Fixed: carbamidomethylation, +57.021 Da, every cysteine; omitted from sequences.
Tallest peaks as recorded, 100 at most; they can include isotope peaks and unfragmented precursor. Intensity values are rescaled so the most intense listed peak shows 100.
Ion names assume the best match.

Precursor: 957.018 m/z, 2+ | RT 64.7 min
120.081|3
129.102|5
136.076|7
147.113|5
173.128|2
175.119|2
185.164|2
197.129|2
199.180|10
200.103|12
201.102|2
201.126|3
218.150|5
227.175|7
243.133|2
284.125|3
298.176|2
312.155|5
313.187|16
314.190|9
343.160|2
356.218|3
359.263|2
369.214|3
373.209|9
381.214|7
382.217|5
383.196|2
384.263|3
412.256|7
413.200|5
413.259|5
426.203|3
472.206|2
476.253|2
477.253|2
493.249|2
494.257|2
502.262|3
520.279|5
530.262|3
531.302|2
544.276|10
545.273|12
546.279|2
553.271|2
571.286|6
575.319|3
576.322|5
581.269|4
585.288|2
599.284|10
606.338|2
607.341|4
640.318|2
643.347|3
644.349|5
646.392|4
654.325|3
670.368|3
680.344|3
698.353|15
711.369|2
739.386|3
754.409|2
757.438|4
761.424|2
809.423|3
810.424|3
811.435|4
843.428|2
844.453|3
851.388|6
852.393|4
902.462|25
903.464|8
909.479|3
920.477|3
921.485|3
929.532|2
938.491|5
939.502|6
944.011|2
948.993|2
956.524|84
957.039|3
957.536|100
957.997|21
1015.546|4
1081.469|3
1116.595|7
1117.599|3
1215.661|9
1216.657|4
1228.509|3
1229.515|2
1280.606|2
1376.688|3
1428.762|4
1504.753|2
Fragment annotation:
  147.113 y1
  373.209 y3
  520.279 y4
  902.462 y8
  1015.546 y9
  1116.595 y10
  1215.661 y11
  1428.762 y14
  227.175 b2
  356.218 b3
  129.102 y1-H2O
  502.262 y4-H2O
  199.180 a2
  284.125 int. PGE
  313.187 int. GGVV
  343.160 int. EGGV
  369.214 int. TIPG
  383.196 int. PGEV
  530.262 int. PGEVF
  120.081 immonium F
  903.464 y8+i
  1117.599 y10+i
  1216.657 y11+i
Proposed peptide: IIEEGGVVTIPGEVFPEK [99%]
Share of listed intensity explained: 22% | Backbone bonds with an ion: 10 of 17 | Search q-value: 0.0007 | Order taken from the database: G5-V7, P11-V14, P16-E17

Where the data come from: Proteolysis: trypsin. Fragmentation was carried out by HCD, with Orbitrap Exploris 480 as the instrument.